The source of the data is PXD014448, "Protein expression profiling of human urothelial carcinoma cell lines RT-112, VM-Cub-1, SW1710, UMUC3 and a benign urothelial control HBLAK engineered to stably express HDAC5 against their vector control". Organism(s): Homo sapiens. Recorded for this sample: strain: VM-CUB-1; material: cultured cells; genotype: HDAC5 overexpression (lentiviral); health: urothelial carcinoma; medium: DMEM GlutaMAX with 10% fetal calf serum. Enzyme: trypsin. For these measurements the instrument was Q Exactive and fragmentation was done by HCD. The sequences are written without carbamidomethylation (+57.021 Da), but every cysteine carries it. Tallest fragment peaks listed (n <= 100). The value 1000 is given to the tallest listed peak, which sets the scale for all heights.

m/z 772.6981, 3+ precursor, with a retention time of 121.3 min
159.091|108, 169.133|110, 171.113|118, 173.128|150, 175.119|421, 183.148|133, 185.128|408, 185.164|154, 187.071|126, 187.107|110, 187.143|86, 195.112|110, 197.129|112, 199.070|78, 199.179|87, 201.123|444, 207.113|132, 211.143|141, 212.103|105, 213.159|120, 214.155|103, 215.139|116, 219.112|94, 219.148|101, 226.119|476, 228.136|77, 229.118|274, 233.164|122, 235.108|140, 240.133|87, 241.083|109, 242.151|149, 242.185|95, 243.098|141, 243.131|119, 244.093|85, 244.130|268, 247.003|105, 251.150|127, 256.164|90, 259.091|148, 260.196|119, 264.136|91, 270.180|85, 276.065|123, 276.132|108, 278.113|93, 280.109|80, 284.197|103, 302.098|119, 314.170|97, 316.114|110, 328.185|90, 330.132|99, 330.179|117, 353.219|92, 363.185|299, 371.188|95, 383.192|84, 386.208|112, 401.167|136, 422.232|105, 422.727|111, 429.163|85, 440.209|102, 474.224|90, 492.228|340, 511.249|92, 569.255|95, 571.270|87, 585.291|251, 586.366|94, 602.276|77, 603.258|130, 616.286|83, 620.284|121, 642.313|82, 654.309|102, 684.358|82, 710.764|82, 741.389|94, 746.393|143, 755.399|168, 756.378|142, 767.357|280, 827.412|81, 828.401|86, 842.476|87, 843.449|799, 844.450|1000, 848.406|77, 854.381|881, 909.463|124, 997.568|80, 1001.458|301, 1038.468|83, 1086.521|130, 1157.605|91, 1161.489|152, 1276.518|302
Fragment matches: 363.185 is y3; 492.228 is y4; 620.284 is y5; 767.357 is y6; 854.381 is y7; 1001.458 is y8; 1161.489 is y9; 1276.518 is y10; 185.128 is b2; 256.164 is b3; 371.188 is b4; 585.291 is b6; 684.358 is b7; 741.389 is b8; 828.401 is b9; 244.130 is y2-H2O; 474.224 is y4-H2O; 602.276 is y5-H2O; 603.258 is y5-NH3; 909.463 is b10-H2O; 302.098 is internal-ADD; 314.170 is internal-DVV; 328.185 is internal-VLD; 330.132 is internal-DDV; 401.167 is internal-ADDV
Sequences that fit:
1. ALADDVVGSVLDCFSFQETDK: almost certain, 99%
Molecular formula: C100H154N24O37S; Theoretical neutral mass: 2315.0627 Da; Explained intensity: 32%; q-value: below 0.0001; Precursor neutral mass: 2315.072 Da; Order not fixed by the main ion series: A1-L2, D5-V6, V10-L11, T19-K21